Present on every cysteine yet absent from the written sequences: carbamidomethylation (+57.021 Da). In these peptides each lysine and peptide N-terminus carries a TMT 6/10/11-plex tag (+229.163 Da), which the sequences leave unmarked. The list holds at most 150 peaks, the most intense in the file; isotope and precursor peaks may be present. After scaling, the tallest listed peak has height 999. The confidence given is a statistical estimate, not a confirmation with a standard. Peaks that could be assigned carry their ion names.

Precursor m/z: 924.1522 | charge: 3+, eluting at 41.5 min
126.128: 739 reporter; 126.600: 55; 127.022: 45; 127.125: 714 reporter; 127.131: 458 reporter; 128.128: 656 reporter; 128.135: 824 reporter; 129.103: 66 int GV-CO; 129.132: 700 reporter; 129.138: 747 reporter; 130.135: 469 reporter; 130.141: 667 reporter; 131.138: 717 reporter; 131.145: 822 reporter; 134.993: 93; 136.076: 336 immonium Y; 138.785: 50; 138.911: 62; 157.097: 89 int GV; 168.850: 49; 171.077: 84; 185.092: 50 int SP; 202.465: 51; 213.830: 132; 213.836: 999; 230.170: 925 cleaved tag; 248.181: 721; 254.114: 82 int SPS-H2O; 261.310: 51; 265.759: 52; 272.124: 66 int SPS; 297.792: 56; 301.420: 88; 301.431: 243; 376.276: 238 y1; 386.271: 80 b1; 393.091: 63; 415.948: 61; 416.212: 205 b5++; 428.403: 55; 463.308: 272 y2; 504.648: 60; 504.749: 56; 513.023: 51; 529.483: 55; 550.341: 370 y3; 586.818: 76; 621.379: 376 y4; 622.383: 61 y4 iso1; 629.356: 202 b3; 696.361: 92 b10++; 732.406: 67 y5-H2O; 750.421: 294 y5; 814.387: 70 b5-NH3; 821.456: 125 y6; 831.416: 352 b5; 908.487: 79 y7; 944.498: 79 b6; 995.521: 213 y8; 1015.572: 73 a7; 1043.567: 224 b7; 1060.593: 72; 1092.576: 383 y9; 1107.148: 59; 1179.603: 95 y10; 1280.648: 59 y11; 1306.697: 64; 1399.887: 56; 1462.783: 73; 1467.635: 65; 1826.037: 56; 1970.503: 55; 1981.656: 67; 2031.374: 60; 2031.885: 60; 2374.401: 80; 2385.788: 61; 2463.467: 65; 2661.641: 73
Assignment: RQDSDLVQYGVTSPSSAEASSK
Conf.: near certain
Modifications: only the fixed ones | Calculated mass: 2769.4187 Da | Share of listed intensity explained: 75% | Backbone bonds with an ion: 17 of 21 | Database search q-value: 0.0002 | Measured neutral mass: 2769.435 Da | Order not shown by the fragments: Q2-D3, S4-D5, Q8-G10

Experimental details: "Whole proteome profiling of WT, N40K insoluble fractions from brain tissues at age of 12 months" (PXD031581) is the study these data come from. The biological source of the sample is Mus musculus. Recorded for this sample: run type: fraction series; material: hippocampus; time: 12 months of age; extract: RIPA-insoluble fraction (8 M urea, 2% SDS); tmt mix: wild type and N40K transgenic; fraction: 33. The proteins were cleaved with trypsin. Spectra were acquired by HCD fragmentation; the instrument was Q Exactive HF.